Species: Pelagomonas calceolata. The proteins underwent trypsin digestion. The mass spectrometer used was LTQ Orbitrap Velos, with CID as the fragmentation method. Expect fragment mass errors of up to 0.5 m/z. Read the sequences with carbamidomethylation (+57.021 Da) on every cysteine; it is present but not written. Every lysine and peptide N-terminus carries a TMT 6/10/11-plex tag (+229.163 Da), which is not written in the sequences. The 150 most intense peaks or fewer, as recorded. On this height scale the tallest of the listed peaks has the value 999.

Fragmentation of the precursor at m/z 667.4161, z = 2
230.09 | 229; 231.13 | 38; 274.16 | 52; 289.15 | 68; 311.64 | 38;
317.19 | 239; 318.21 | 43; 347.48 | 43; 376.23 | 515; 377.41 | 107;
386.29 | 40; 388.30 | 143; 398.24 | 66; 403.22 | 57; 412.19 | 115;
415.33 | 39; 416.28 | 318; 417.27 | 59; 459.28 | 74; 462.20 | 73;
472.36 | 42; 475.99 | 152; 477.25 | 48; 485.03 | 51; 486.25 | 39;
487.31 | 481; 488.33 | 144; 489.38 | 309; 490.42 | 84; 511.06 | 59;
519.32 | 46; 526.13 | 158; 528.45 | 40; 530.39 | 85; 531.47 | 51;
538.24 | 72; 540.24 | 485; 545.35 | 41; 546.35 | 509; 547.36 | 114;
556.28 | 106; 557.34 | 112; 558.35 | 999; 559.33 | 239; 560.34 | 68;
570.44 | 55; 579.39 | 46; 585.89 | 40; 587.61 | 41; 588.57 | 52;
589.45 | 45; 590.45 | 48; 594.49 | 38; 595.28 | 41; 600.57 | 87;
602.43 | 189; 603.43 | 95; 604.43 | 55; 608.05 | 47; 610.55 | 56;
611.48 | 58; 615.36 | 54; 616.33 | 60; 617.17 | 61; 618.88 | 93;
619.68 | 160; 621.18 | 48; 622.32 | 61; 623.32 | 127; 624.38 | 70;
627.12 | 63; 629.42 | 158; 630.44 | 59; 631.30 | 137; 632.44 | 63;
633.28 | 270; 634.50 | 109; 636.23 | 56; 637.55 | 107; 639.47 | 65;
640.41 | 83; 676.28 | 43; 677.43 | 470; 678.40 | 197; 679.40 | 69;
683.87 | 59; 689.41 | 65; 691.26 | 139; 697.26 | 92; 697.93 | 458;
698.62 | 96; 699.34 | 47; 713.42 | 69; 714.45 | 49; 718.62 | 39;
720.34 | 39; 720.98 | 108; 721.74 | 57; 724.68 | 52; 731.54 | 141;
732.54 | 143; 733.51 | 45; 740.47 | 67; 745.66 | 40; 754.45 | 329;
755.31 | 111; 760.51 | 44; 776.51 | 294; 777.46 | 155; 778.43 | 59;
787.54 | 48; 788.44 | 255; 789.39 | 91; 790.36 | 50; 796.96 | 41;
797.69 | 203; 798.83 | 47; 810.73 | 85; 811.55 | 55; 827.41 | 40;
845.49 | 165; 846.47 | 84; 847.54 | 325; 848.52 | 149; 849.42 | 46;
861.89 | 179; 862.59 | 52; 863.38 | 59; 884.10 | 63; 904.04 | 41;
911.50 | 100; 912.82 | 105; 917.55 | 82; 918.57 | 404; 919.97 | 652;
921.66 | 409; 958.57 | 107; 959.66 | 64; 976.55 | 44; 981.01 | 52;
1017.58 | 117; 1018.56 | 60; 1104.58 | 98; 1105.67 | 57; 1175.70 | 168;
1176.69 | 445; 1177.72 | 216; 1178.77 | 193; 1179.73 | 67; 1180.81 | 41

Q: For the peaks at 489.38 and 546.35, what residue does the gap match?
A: The gap amounts to 56.97; the matching residue is glycine (G) at residue mass 57.02.

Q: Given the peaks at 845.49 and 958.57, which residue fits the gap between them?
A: Difference 113.08, in line with leucine or isoleucine (L/I) (residue mass 113.08).

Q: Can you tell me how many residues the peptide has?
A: 9 amino acid residues.

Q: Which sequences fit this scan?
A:
1. SVAAVMGLK [very strong, 99%]

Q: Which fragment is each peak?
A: y(1) at 376.23 | y(2) at 489.38 | y(3) at 546.35 | y(4) at 677.43 | y(5) at 776.51 | y(6) at 847.54 | y(7) at 918.57 | y(8) at 1017.58 | b(1) at 317.19 | b(2) at 416.28 | b(3) at 487.31 | b(4) at 558.35 | b(6) at 788.44 | b(7) at 845.49 | b(8) at 958.57 | y(2)-NH3 at 472.36 | b(2)-H2O at 398.24 | b(4)-H2O at 540.24 | b(5)-H2O at 639.47 | a(1) at 289.15 | a(2) at 388.30 | a(3) at 459.28 | a(4) at 530.39 | a(5) at 629.42 | y(1) 13C at 377.41 | b(2) 13C at 417.27 | b(3) 13C at 488.33 | y(2) 13C at 490.42 | y(3) 13C at 547.36 | b(4) 13C at 559.33 | y(4) 13C at 678.40 | y(5) 13C at 777.46 | b(6) 13C at 789.39 | b(7) 13C at 846.47 | y(6) 13C at 848.52 | b(8) 13C at 959.66 | y(8) 13C at 1018.56

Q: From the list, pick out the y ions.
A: y1, y2, y3, y4, y5, y6, y7 and y8.